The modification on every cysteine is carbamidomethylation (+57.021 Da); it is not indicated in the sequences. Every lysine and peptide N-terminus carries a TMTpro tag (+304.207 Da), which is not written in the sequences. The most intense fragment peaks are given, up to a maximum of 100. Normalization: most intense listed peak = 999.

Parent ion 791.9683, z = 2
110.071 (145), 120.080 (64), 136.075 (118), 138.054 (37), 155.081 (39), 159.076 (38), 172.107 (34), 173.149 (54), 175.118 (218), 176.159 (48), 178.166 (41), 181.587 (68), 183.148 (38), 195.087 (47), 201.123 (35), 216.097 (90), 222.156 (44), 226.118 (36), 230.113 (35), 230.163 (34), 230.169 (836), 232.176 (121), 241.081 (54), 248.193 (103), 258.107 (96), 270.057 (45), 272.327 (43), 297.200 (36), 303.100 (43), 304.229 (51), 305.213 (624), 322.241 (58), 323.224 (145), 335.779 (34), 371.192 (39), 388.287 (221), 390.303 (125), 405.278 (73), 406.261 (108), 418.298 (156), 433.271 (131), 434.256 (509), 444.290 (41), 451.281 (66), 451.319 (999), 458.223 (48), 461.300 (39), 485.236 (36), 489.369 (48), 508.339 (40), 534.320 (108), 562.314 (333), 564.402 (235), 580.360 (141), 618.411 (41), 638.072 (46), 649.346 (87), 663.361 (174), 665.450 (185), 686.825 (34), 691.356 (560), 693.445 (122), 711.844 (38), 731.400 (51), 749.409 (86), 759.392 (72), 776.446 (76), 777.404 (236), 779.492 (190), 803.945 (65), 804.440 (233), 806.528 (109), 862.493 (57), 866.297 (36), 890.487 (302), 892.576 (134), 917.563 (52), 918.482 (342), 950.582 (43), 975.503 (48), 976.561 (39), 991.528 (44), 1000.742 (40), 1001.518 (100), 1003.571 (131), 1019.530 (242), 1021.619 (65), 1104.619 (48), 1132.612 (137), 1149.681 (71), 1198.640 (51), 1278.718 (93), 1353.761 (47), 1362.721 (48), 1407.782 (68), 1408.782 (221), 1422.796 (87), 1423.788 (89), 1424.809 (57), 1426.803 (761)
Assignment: EQELNTLK (confidence 0.95)
Formula: C57[13C]14H121N13[15N]4O22; Error: -0.2 ppm; Intensity explained: 46%; Cleavages seen: 7 of 7; Observed mass: 1581.922 Da
Labelled peaks: y1+ = 451.319 | y2+ = 564.402 | y3+ = 665.450 | y4+ = 779.492 | y5+ = 892.576 | y6+ = 1021.619 | y7+ = 1149.681 | b1+ = 434.256 | b2+ = 562.314 | b3+ = 691.356 | b4+ = 804.440 | b5+ = 918.482 | b6+ = 1019.530 | b7+ = 1132.612 | b6-H2O+ = 1001.518 | a1+ = 406.261 | a2+ = 534.320 | a3+ = 663.361 | a4+ = 776.446 | a5+ = 890.487 | a7+ = 1104.619 | int QEL = 371.192 | int ELNT = 458.223 | int QELN = 485.236 | cleaved tag = 305.213

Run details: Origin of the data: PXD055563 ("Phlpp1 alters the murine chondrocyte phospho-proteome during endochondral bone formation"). Taxon: Mus musculus. Recorded for this sample: material: chondrocytes; extract: total protein (unenriched); fraction: 11. Enzyme: trypsin. The spectra were recorded on Orbitrap Fusion Lumos.